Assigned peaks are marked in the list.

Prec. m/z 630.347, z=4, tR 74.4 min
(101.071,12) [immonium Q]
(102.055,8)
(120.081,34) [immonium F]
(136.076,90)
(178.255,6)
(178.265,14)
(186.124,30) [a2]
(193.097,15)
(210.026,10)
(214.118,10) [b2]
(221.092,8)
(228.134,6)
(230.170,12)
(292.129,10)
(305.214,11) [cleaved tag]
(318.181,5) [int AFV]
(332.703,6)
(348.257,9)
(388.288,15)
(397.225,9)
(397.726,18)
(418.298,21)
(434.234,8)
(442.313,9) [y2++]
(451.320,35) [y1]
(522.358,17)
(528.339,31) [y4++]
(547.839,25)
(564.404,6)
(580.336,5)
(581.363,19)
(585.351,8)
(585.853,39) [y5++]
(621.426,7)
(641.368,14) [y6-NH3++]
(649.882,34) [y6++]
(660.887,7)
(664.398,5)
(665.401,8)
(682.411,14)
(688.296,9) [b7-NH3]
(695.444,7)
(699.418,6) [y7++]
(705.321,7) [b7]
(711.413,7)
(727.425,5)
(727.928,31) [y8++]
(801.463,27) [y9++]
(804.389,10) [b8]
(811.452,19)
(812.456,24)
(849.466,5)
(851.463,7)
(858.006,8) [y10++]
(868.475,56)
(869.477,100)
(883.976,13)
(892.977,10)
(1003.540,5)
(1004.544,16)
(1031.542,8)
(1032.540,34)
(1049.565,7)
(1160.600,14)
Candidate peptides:
  NVDGTAFVIFGVQDGDK(+304.21)K(+304.21)	90%
Molecular formula: C101[13C]14H182N24[15N]4O34
Matched intensity: 33%
Cleavages seen: 11 of 17
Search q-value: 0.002
From protein: Complement C3 (C3, P01027)
Organism: Mus musculus
Precursor neutral mass: 2517.359 Da
Order taken from the database: N1-V2, D3-F7, G15-D16

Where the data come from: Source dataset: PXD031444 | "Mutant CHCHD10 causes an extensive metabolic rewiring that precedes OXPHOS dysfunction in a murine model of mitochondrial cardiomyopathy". The sample comes from Mus musculus. The sample: material: heart. Protease used: trypsin. Instrument: Orbitrap Fusion Lumos (fragmentation by HCD).